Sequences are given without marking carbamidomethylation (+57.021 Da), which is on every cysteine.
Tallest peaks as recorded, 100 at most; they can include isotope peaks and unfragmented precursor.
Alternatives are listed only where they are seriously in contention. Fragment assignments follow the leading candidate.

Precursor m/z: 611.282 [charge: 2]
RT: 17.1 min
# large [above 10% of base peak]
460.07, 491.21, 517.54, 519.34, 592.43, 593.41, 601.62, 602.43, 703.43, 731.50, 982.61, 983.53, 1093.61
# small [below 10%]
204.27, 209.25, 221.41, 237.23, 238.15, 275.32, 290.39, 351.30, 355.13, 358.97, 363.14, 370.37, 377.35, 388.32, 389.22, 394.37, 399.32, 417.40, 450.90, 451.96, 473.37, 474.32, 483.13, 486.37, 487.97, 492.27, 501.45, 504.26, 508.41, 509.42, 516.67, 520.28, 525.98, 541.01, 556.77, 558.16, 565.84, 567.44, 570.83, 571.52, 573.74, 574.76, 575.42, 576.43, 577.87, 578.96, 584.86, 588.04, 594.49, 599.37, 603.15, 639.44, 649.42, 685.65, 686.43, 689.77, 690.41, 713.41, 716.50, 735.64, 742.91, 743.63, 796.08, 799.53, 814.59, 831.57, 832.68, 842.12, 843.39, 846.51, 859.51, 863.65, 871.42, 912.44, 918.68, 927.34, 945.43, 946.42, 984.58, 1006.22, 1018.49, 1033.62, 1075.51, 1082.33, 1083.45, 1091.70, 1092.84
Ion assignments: y2 204.27, y3 351.30, b4-H2O 473.37, b4 491.21, b4 M+1 492.27, y5 519.34, y5 M+1 520.28, b6 703.43, y7-H2O 713.41, y7 731.50, y8 846.51, b8 871.42, b9 1018.49, y10 1093.61
Putative IDs:
* KSCDPDPAFGK: 99%
Mods: only the fixed ones
Theoretical neutral mass: 1220.5496 Da
Backbone bonds with an ion: 6 of 10
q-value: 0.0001

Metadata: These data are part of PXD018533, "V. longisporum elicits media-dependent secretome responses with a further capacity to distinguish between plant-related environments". The sample analysed here came from Verticillium longisporum. Supernatant proteins precipitated with TCA/acetone, separated by 12% SDS-PAGE, lanes cut into ten slices, in-gel trypsin digestion; C18 PepMap nano-LC with LTQ Velos Pro MS/MS; Proteome Discoverer Sequest/Mascot search, spectral counting. The sample: strain: Vl43; material: culture supernatant (exoproteome); medium: simulated xylem medium; time: 4 days in test medium after 4 days pre-culture. Proteolysis was carried out with trypsin. Instrument: LTQ Orbitrap Velos; fragmentation: CID. Expect fragment mass errors of up to 0.5 m/z.